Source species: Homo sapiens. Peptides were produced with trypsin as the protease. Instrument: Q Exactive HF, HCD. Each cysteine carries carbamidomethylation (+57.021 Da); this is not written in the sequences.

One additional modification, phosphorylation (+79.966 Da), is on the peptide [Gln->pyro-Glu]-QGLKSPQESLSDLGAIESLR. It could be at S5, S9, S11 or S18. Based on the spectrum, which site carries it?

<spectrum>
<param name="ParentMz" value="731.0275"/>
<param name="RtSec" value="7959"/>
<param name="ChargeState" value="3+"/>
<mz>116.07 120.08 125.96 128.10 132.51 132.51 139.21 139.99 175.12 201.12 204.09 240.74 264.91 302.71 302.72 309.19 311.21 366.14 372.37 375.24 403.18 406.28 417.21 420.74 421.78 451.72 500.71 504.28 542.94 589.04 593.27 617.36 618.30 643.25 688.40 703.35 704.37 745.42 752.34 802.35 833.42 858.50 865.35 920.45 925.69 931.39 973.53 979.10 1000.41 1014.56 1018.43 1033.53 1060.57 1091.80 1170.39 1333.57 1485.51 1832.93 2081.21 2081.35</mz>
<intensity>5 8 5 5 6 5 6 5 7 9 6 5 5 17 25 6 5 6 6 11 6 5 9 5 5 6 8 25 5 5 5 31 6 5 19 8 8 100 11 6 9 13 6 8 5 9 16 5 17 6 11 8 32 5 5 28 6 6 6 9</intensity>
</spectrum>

So it is S5: [Gln->pyro-Glu]-QGLKS[Phospho]PQESLSDLGAIESLR. Take b7 at 802.35 and b8 at 931.39: this evidence fits S5 and not S9. Modification at S5 explains b8 at 931.39, b9 at 1018.43 and y10 at 1060.57; modification at S11 does not. Ion evidence (y5 at 617.36, y7 at 745.42 and y10 at 1060.57) fits S5, not S18.

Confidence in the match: 0.99
Assigned peaks:
- 175.12: y1
- 201.12: internal SL
- 309.19: y5^2+
- 375.24: y3
- 403.18: internal SLSD
- 417.21: b8-H3PO4^2+
- 500.71: b9-H2O^2+
- 504.28: y4
- 617.36: y5
- 618.30: b12-H3PO4^2+
- 688.40: y6
- 703.35: b14-H3PO4^2+
- 704.37: b7-H3PO4
- 745.42: y7
- 752.34: b14^2+
- 802.35: b7
- 833.42: b8-H3PO4
- 858.50: y8
- 920.45: b9-H3PO4
- 931.39: b8
- 973.53: y9
- 1000.41: b9-H2O
- 1018.43: b9
- 1033.53: b10-H3PO4
- 1060.57: y10
- 1333.57: b12